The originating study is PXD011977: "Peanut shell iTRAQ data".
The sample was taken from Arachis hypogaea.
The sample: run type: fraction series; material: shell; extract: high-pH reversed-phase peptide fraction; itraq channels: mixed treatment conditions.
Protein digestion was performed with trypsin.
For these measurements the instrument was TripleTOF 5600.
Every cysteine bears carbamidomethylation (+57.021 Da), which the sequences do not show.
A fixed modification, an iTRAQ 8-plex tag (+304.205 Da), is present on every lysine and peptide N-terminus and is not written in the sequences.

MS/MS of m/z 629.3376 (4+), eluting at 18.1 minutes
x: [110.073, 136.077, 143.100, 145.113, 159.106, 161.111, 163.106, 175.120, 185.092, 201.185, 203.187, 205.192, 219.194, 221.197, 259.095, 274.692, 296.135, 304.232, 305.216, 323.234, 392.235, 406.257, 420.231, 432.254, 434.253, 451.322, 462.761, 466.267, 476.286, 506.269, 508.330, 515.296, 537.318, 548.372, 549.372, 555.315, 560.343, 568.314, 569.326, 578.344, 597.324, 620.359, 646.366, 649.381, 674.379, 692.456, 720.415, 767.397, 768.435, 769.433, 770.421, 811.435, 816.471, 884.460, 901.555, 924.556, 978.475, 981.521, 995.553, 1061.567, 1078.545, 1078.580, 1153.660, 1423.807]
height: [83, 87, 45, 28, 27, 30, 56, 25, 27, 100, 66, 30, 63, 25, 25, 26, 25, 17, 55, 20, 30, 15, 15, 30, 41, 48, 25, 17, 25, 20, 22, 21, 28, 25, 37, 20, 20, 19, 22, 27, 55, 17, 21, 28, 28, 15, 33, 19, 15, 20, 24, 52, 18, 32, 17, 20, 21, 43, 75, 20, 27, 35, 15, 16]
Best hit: GGGPTHLAILSQPPDTVHGSLR
Estimated confidence: very high, 99%
Formula: C103[13C]7H180N33[15N]O33 | Calculated monoisotopic mass: 2513.3657 Da | Mass error: -17.6 ppm | Matched intensity: 26%
Identified fragments: imm H 110.073; y1 175.120; y4 432.254; b7++ 462.761; b3 476.286; b4-H2O 555.315; y5 569.326; b5 674.379; y7 769.433; b6 811.435; y8 884.460; y9 981.521; b8 995.553; b19-H2O++ 1061.567; y10 1078.580